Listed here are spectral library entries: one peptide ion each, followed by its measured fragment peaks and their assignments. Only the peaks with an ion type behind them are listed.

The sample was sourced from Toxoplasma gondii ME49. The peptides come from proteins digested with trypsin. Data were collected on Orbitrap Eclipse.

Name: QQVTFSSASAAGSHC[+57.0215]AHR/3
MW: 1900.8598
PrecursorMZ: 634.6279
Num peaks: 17
110.071 29 imm H
120.081 26 imm F
175.118 67 y(1)
240.098 51 b(2)-NH3
412.684 38 y(7)++
606.269 40 y(12)++
628.627 68 parent-H2O+++
649.788 86 y(13)++
723.326 42 y(14)++
767.330 50 y(6)
773.845 48 y(15)++
774.347 78 y(15)++ 13C
824.363 100 y(7)
887.419 60 y(17)++
895.404 94 y(8)
966.432 40 y(9)
1053.473 67 y(10)
Conf.: secure

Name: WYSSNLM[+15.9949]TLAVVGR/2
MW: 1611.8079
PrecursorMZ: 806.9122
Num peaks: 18
136.075 32 imm Y
159.092 30 imm W
175.119 28 y(1)
232.140 37 y(2)
322.155 66 a(2)
331.210 49 y(3)
350.150 18 b(2)
385.242 21 internal TLAV
430.277 33 y(4)
501.317 30 y(5)
715.448 32 y(7)
798.487 54 y(8)-CH4SO
862.488 52 y(8)
911.571 37 y(9)-CH4SO
1176.631 32 y(11)
1199.676 98 y(12)-CH4SO
1263.675 100 y(12)
1362.734 26 y(13)-CH4SO
Conf.: secure

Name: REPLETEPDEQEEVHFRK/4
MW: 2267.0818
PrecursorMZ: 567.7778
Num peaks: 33
129.101 5 y(1)-H2O
185.091 10 internal PD-CO
203.102 7 internal ET-CO
213.086 35 internal PD
231.096 7 internal ET
286.150 11 b(2)
342.129 8 internal EPD
354.686 10 b(6)-H2O++
363.691 6 b(6)++
383.203 17 b(3)
419.207 9 b(7)-H2O++
450.281 12 y(3)
468.292 15 a(4)
471.896 38 y(11)+++
496.287 40 b(4)
587.341 22 y(4)
592.301 12 y(9)-H2O++
597.337 10 a(5)
601.300 18 y(9)++
625.329 46 b(5)
658.815 19 y(10)++
686.409 10 y(5)
698.830 9 y(11)-NH3++
707.341 100 y(11)++
726.376 26 b(6)
762.857 9 y(12)-H2O++
815.447 15 y(6)
822.384 9 y(13)++
827.424 11 a(7)
855.414 31 b(7)
944.487 16 y(7)
1072.551 12 y(8)
1201.594 6 y(9)
Conf.: secure

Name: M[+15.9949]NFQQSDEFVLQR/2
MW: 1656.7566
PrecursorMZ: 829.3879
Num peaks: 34
120.080 11 imm F
175.119 18 y(1)
198.086 9 b(2)-CH4SO
244.076 5 b(2)-H2O
245.060 12 b(2)-NH3
257.125 4 internal QQ
262.086 52 b(2)
276.136 5 internal FQ
303.178 14 y(2)
345.158 18 b(3)-CH4SO
391.145 7 b(3)-H2O
392.131 14 b(3)-NH3
409.155 59 b(3)
416.263 51 y(3)
473.215 4 b(4)-CH4SO
515.332 17 y(4)
520.186 7 b(4)-NH3
537.209 8 b(4)
616.308 9 y(10)-H2O++
662.401 29 y(5)
665.278 5 b(5)
791.442 37 y(6)
820.878 6 parent-NH3++
906.473 33 y(7)
993.502 100 y(8)
1103.551 14 y(9)-H2O
1104.539 22 y(9)-NH3
1121.562 92 y(9)
1231.614 14 y(10)-H2O
1232.592 39 y(10)-NH3
1249.621 81 y(10)
1379.662 6 y(11)-NH3
1396.693 49 y(11)
1493.697 7 y(12)-NH3
Conf.: secure